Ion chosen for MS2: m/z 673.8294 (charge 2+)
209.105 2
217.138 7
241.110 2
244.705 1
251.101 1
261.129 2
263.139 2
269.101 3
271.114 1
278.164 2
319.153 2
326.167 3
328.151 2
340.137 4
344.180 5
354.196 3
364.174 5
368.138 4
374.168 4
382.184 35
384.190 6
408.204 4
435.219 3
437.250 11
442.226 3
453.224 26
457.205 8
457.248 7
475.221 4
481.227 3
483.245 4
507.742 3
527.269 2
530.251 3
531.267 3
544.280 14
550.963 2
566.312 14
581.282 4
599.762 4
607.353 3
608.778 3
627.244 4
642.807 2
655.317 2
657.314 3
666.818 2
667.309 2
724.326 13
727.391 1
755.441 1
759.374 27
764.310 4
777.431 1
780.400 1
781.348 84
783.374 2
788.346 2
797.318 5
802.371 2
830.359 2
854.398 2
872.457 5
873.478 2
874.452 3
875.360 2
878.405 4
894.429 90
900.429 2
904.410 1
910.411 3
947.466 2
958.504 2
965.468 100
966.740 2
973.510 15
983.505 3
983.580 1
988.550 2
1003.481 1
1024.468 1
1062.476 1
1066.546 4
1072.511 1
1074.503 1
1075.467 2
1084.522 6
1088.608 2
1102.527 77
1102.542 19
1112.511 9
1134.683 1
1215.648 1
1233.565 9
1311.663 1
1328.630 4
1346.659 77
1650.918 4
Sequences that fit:
1. LMHAIGGDDYVR (0.99)
Mods: none
Molecular formula: C58H91N17O18S
Calculated mass: 1345.6449 Da
Precursor error: -0.5 ppm
Bonds covered: 8 of 11
Protein's organism: Mus musculus
Measured neutral mass: 1345.644 Da
Fragment matches:
  437.250 y3
  667.309 y5
  724.326 y6
  781.348 y7
  894.429 y8
  965.468 y9
  483.245 y9++
  1102.527 y10
  1233.565 y11
  382.184 b3
  453.224 b4
  566.312 b5
  910.411 b9
  764.310 y7-NH3
  947.466 y9-H2O
  1084.522 y10-H2O
  608.778 y11-NH3++
  364.174 b3-H2O
  435.219 b4-H2O
  217.138 a2
  354.196 a3
  1346.659 parent
  209.105 internal-HA
  263.139 internal-YV

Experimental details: The sample under study is from Mus musculus. Conditions of this sample: material: sperm from caudal epididymis; time: 8 weeks old; multiplexed genotypes: Tmem232 knockout and wild type. Proteins were cut into peptides with trypsin. Recorded on timsTOF Pro. The software merged each recognised isotope cluster into one peak at charge 1.